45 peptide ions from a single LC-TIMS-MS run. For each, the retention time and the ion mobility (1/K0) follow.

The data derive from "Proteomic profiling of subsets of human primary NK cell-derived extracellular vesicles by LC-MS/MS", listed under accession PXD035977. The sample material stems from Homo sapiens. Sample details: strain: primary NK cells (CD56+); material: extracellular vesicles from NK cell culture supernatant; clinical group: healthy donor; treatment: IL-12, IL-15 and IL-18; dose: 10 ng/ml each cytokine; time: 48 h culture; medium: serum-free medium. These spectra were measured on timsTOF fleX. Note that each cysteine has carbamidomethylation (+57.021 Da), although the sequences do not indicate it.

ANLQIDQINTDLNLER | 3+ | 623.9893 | 36.3 min | 0.882
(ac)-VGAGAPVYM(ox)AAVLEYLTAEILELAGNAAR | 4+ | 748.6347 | 65.4 min | 0.973
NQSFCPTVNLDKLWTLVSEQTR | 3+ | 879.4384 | 54.9 min | 0.975
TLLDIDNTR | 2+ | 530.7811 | 23.4 min | 0.853
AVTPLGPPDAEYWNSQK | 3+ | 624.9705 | 31.5 min | 0.856
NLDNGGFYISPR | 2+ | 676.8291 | 26.5 min | 0.965
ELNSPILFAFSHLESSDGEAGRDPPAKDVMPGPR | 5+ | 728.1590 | 44.3 min | 0.966
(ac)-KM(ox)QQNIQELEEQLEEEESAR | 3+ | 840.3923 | 34.7 min | 1.025
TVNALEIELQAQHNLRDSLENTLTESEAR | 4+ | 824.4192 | 46.2 min | 1.034
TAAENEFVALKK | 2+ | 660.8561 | 13.9 min | 0.947
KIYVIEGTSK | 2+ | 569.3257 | 11.4 min | 0.890
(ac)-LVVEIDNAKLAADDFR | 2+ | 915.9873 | 38.9 min | 1.105
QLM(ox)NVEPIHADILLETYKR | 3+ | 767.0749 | 32.2 min | 1.033
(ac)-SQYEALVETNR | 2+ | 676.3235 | 19.6 min | 0.944
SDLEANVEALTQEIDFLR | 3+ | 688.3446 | 60.4 min | 0.947
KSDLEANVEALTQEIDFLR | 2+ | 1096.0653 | 56.3 min | 1.241
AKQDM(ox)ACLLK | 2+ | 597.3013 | 9.0 min | 0.897
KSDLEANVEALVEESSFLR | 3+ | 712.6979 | 51.4 min | 0.979
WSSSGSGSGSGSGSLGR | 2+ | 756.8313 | 9.6 min | 0.967
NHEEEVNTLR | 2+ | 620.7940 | 8.3 min | 0.900
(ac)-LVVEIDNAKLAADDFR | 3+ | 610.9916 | 38.9 min | 0.882
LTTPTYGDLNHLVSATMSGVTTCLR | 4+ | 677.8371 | 52.3 min | 0.970
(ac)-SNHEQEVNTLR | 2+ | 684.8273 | 8.5 min | 0.939
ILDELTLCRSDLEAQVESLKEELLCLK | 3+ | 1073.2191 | 61.6 min | 1.130
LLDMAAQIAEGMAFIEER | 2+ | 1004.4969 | 59.7 min | 1.168
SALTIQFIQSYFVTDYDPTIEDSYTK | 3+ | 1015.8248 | 58.1 min | 1.057
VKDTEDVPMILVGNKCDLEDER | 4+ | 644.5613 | 28.9 min | 0.888
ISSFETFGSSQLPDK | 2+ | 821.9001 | 29.1 min | 1.039
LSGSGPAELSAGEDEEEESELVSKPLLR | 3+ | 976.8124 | 34.3 min | 1.163
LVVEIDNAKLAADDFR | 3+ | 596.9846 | 32.6 min | 0.892
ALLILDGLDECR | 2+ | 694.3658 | 42.0 min | 0.987
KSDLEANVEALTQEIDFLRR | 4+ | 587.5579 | 51.9 min | 0.869
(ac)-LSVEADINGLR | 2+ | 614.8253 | 28.3 min | 0.902
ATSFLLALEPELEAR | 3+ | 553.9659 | 50.8 min | 0.879
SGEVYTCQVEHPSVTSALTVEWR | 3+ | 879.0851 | 34.3 min | 0.987
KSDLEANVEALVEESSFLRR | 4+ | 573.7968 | 46.8 min | 0.859
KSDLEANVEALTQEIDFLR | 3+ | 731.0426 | 56.3 min | 0.894
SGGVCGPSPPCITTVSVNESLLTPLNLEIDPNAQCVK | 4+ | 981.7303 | 55.8 min | 1.129
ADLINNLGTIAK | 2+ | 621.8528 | 30.9 min | 0.932
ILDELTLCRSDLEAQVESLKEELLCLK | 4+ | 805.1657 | 61.7 min | 0.990
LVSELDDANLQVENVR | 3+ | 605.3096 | 30.6 min | 0.894
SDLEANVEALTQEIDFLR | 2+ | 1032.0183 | 60.4 min | 1.174
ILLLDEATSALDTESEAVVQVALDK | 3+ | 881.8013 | 63.2 min | 1.080
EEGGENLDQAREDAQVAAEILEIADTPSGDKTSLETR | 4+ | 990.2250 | 49.2 min | 1.104
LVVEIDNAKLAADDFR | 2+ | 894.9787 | 40.0 min | 1.101